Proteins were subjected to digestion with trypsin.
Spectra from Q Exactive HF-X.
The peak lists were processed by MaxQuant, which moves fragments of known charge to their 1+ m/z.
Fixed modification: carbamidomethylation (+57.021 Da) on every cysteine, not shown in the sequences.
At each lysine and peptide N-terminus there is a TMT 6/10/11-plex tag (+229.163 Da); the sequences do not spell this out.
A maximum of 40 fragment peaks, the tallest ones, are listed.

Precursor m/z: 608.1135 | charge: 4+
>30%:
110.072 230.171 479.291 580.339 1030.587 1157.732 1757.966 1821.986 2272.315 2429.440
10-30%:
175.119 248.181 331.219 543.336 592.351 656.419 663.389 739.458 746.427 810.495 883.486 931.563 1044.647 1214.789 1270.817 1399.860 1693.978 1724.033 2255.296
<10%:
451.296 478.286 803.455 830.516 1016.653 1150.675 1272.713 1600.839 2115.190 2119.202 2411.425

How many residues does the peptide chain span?
15 residues.

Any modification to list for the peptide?
No, none to report.

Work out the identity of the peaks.
y_1 175.119 | y_7 1030.587 | y_9 1272.713 | b_3 830.516 | b_4 931.563 | b_5 1044.647 | b_6 1157.732 | b_7 1270.817 | b_8 1399.860 | a_5 1016.653 | p 2429.440 | whole tag 230.171

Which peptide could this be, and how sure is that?
NKETLIIEPEKNASR (99%)

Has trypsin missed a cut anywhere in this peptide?
Count: 2. Location: after K2 and K11.

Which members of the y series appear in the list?
y1, y7 and y9.

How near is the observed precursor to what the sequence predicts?
Calculated m/z: 608.1137; error: -0.4 ppm.

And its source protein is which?
Protein phosphatase 1 regulatory subunit 12A (PPP1R12A, O14974), residues 319 to 333.